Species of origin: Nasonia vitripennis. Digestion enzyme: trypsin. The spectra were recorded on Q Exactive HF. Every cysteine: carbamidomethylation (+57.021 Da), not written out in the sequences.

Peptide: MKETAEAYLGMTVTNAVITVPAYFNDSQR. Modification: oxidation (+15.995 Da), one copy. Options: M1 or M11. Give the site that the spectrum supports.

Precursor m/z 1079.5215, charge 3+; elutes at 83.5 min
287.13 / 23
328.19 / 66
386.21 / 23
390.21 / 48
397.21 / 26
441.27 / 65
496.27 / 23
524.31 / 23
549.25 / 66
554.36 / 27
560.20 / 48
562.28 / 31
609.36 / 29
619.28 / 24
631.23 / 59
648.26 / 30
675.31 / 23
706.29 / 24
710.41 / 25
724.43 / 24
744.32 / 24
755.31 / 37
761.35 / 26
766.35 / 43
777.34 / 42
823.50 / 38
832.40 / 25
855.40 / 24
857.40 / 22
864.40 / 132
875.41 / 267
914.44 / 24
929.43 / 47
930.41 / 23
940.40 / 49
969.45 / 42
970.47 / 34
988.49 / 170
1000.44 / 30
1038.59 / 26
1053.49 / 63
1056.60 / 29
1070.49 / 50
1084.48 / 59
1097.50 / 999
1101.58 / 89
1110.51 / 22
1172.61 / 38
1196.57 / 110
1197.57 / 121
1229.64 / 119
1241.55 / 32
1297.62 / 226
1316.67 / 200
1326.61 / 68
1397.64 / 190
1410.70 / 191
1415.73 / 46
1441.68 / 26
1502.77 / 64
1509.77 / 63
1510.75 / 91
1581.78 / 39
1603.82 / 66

The site of modification is M1; the peptide is M[Oxidation]KETAEAYLGMTVTNAVITVPAYFNDSQR. Localization to M1 is in line with b7 at 777.34, b8 at 940.40 and b9 at 1053.49; localization to M11 is not.

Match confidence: 99%
Matched peaks:
y9: 1097.50
y11: 1297.62
y12: 1410.70
b16^2+: 864.40
y10 M+1: 1197.57
y10: 1196.57
y9^2+: 549.25
b9: 1053.49
y13: 1509.77
b8: 940.40
y3: 390.21
y6: 766.35
b7: 777.34
b11: 1241.55
y8: 1000.44
b13: 1441.68
y5: 619.28
b16-H2O^2+: 855.40
int(VTNA): 386.21
int(TNA): 287.13
b10: 1110.51